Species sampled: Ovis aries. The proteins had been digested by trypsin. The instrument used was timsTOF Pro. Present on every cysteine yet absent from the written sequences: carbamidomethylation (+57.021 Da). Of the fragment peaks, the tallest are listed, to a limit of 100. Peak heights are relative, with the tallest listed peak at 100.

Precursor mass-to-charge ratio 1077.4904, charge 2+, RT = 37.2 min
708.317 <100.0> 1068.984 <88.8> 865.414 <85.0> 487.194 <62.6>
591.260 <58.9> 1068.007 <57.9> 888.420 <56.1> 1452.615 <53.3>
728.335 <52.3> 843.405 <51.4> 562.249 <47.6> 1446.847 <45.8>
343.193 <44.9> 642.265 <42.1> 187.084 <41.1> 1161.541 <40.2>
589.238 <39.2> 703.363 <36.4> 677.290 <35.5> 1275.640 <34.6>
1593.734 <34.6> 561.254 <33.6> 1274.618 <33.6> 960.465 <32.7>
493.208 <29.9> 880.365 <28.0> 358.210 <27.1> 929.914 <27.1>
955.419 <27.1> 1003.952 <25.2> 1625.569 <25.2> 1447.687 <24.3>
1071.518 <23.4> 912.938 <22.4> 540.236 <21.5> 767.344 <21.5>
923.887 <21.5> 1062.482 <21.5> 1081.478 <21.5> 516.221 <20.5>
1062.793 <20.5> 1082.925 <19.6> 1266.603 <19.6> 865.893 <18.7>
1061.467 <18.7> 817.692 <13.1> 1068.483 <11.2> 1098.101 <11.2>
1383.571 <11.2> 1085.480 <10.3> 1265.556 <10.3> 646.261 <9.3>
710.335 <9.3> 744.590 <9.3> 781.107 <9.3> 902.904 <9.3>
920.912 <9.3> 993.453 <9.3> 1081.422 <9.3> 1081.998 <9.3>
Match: FFEHFGDLSN[+0.9840]ADAVMNNPK - 40%; or FFEHFGDLSNADAVMN[+0.9840]NPK - 30%
Measured neutral mass: 2152.966 Da
Interpreted peaks, assuming the first:
y3: 358.210
y8: 888.420
y11: 1161.541
y12: 1274.618
y15: 1593.734
y16(2+): 865.893
y18(2+): 1003.952
b4: 561.254
b5: 708.317
b7: 880.365
b8: 993.453
b13: 1452.615
b9-H2O: 1062.482
b14-H2O(2+): 767.344
precursor-H2O(2+): 1068.483
precursor-NH3(2+): 1068.984